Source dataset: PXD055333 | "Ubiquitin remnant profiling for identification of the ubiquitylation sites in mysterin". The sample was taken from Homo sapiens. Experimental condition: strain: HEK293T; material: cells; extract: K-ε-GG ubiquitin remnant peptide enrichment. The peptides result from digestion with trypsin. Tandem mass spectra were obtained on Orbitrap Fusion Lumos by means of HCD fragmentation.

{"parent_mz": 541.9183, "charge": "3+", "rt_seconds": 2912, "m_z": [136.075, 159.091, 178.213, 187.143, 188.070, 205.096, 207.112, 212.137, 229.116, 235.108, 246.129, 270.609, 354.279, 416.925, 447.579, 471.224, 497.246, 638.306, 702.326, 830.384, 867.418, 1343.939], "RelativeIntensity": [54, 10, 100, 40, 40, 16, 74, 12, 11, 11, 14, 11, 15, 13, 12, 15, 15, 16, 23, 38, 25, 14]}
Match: AYDTTK(gg)QRPDEW
ID confidence: good, 90%
Molecular formula: C70H102N20O25
Calculated monoisotopic mass: 1622.7325 Da
Share of listed intensity explained: 42%
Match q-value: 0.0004
Protein: Phospholipid-transporting ATPase IA (ATP8A1, Q9Y2Q0)
Protein positions: 1153-1164
Protein's organism: Homo sapiens
Observed mass: 1622.733 Da
Order not shown by the fragments: A1-Y2, D3-K6, R8-E11
Identified fragments: 136.075 imm Y, 159.091 imm W, 205.096 y1, 207.112 a2, 235.108 b2, 497.246 int. QRPD, 702.326 y5, 830.384 y6